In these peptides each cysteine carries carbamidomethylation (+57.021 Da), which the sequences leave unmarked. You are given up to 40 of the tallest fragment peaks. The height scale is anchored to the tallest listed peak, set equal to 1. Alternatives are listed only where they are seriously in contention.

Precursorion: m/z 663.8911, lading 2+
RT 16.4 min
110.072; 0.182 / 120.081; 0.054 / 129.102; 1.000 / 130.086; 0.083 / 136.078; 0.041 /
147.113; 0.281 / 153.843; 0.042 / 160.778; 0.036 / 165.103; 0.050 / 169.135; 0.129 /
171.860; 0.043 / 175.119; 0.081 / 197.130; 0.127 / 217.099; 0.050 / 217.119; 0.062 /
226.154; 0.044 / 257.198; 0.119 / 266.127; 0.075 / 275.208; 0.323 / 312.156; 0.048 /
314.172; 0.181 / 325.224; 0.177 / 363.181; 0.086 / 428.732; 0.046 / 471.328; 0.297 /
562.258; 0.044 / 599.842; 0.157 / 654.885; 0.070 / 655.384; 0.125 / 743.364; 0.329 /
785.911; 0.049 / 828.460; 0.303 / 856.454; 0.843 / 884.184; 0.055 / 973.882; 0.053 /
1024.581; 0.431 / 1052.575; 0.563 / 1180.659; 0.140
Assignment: RVEEATGLPVKK, probability 0.90
Modifications: none
Mass error: +0.7 ppm
Backbone bonds with an ion: 4 of 11
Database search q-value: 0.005
Protein match: Methylglyoxal synthase (mgsA, B0MGH0)
Species: Anaerostipes caccae
Order taken from the database: R1-G7, P9-V10
Interpreted peaks:
y1 147.113
y2 275.208
y4 471.328
b7 743.364
b8 856.454
b8^2+ 428.732
b10 1052.575
b11 1180.659
y1-H2O 129.102
y1-NH3 130.086
y2-H2O 257.198
b7-H2O^2+ 363.181
a8 828.460
a10 1024.581
precursor-H2O^2+ 654.885
precursor-NH3^2+ 655.384
PV-CO internal 169.135
PV internal 197.130
PVK internal 325.224

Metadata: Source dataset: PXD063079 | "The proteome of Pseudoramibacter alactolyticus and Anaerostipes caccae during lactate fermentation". Organisms in this study: Anaerostipes caccae and Pseudoramibacter alactolyticus. Cleavage enzyme: trypsin. Mass spectrometer Q Exactive, fragmentation HCD.